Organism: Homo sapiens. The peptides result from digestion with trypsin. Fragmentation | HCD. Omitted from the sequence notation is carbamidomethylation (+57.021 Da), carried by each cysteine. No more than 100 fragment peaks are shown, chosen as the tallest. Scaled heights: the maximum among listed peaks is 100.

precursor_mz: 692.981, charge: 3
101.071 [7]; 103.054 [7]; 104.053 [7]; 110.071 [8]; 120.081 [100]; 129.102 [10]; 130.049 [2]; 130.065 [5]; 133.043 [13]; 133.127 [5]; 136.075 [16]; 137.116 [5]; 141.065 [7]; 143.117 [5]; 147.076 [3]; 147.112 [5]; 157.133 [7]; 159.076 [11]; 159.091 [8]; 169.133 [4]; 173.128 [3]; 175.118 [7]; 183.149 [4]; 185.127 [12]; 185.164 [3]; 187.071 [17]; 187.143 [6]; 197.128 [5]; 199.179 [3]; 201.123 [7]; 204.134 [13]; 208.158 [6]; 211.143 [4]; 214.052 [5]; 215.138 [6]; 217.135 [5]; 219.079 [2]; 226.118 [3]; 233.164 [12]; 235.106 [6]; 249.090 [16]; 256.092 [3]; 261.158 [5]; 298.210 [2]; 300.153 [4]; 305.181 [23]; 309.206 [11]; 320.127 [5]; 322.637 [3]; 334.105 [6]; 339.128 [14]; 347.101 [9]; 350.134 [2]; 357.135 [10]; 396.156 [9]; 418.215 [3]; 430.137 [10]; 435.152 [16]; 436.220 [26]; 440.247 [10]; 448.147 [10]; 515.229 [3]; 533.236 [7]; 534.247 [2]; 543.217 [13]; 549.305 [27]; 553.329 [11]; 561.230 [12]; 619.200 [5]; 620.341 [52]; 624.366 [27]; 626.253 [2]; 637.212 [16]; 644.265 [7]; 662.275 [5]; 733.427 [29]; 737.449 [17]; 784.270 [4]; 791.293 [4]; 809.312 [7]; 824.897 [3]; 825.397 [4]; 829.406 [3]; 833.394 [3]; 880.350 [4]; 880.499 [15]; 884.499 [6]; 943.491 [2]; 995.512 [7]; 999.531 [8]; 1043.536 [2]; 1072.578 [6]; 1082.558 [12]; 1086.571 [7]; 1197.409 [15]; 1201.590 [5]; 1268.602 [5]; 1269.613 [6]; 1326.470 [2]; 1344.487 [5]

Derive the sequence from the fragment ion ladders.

The precursor ion at m/z 692.981 carries charge 3+, so its neutral mass is 2075.921 Da.

y ladder, starting at 19.018 for water plus a proton, read from the C-terminus:
y1 147.112: +128.094 = K
y2 204.134: +57.022 = G
y3 305.181: +101.047 = T
y4 436.220: +131.039 = M
y5 549.305: +113.085 = L/I
y6 620.341: +71.036 = A
y7 733.427: +113.086 = L/I
y8 880.499: +147.072 = F
y9 995.512: +115.013 = D
y10 1082.558: +87.046 = S
Remaining mass between the last y ion and MH+: 994.37 = a stretch that the mass alone does not identify

b ions: N-terminus first, starting mass one proton (1.007):
b ion 187.071: +186.064 = a gap (could be W, or A + D, or E + G, in either order)
b ion 347.101: +160.030 = C(+57.02)
b ion 448.147: +101.046 = T
b ion 561.230: +113.083 = L/I
b ion 662.275: +101.045 = T
b ion 809.312: +147.037 = M(+15.99)
b ion 880.350: +71.038 = A
b ion 1344.487: +464.137 = a stretch that the mass alone does not identify

Between the cleavages of b 880.350 and y 1082.558, by the precursor mass: 115.03 = D

Together the steps give (186.064 Da)CTLTM(ox)ADSDFLALMTGK, with each open stretch written as its mass. Read L as L or I.

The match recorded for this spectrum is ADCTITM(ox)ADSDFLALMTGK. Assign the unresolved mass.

- AD: calculated 186.064, observed 186.064
Whole peptide: calculated 2075.921 Da, measured 2075.921.

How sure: near certain
Marked peaks: 104.053: imm. M, 120.081: imm. F, 129.102: y(1)-H2O+, 133.043: imm. C(cam), 147.112: y(1)+, 157.133: internal LA-CO, 159.076: a(2)+, 185.127: internal LA, 187.071: b(2)+, 187.143: internal TI-CO, 197.128: internal TI-H2O, 204.134: y(2)+, 215.138: internal TI, 219.079: internal M(ox)A, 233.164: internal FL-CO, 249.090: internal TM(ox), 261.158: internal FL, 298.210: internal LAL, 305.181: y(3)+, 320.127: internal TM(ox)A, 334.105: internal M(ox)AD, 347.101: b(3)+, 350.134: internal SDF, 418.215: y(4)-H2O+, 430.137: b(4)-H2O+, 435.152: internal TM(ox)AD, 436.220: y(4)+, 448.147: b(4)+, 533.236: a(5)+, 543.217: b(5)-H2O+, 549.305: y(5)+, 561.230: b(5)+, 620.341: y(6)+, 644.265: b(6)-H2O+, 662.275: b(6)+, 733.427: y(7)+, 791.293: b(7)-H2O+, 809.312: b(7)+, 880.350: b(8)+, 880.499: y(8)+, 995.512: y(9)+, 1082.558: y(10)+, 1268.602: y(12)+, 1269.613: y(12)+ isotope, 1344.487: b(12)+